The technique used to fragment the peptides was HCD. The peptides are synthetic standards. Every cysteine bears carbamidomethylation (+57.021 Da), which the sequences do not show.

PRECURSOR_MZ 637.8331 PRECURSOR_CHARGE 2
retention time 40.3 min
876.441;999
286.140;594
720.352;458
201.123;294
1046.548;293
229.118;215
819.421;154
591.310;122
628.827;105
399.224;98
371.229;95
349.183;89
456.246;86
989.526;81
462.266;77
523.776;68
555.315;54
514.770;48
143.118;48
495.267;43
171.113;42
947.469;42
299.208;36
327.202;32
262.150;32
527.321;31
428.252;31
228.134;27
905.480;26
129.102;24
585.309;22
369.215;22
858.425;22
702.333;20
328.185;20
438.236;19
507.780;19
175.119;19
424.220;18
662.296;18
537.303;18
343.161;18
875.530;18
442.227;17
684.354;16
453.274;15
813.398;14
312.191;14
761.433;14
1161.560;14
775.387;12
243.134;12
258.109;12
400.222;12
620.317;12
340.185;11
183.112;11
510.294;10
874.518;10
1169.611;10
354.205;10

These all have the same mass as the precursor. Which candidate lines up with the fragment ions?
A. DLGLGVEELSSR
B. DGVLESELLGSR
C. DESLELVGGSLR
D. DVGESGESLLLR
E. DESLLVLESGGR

Which one? A, DLGLGVEELSSR.

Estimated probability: 0.99
Peak labels: 143.118 (int(LG-CO)), 171.113 (int(LG)), 175.119 (y1), 201.123 (a2), 228.134 (int(GLG)), 229.118 (b2), 243.134 (int(EL)), 262.150 (y2), 286.140 (b3), 327.202 (int(GLGV)), 349.183 (y3), 371.229 (a4), 399.224 (b4), 428.252 (a5), 438.236 (b5-H2O), 456.246 (b5), 462.266 (y4), 495.267 (y9++), 514.770 (y10-H2O++), 523.776 (y10++), 527.321 (a6), 537.303 (b6-H2O), 555.315 (b6), 591.310 (y5), 628.827 (precursor-H2O++), 684.354 (b7), 720.352 (y6), 813.398 (b8), 819.421 (y7), 858.425 (y8-H2O), 876.441 (y8), 989.526 (y9), 1046.548 (y10)